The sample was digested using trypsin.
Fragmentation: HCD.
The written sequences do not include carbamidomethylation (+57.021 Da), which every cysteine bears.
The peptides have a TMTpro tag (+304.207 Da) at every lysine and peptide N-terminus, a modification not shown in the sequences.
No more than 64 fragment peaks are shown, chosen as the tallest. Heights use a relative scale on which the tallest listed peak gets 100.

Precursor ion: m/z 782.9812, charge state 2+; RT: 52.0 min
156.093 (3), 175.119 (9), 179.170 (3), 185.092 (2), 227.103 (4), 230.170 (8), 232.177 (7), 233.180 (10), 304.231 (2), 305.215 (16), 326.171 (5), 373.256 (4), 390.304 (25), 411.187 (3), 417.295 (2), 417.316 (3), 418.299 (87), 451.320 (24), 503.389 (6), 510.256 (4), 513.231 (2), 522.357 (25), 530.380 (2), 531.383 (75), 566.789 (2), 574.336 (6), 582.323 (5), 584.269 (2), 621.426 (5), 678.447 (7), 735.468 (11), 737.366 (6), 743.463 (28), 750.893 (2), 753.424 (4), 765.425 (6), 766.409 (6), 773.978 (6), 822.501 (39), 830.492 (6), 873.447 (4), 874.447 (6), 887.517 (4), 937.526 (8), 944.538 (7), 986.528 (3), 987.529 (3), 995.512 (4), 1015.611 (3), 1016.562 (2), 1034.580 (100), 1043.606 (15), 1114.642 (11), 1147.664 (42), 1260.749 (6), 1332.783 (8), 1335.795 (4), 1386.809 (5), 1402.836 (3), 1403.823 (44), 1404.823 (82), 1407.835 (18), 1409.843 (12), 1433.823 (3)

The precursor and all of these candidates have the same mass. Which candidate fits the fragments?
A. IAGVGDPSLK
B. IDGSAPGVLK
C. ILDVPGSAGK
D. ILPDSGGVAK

D. How many b and y ions match? 5 for A, 5 for B, 7 for C and 18 for D.

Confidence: 0.99
Matched peaks:
451.320 → y1
522.357 → y2
621.426 → y3
678.447 → y4
735.468 → y5
822.501 → y6
937.526 → y7
1034.580 → y8
1147.664 → y9
574.336 → y9^2
418.299 → b1
531.383 → b2
743.463 → b4
830.492 → b5
887.517 → b6
944.538 → b7
1043.606 → b8
1114.642 → b9
1016.562 → y8-H2O
390.304 → a1
503.389 → a2
1015.611 → a8
773.978 → p-H2O^2
326.171 → int LPD
513.231 → int PDSGGV
305.215 → whole tag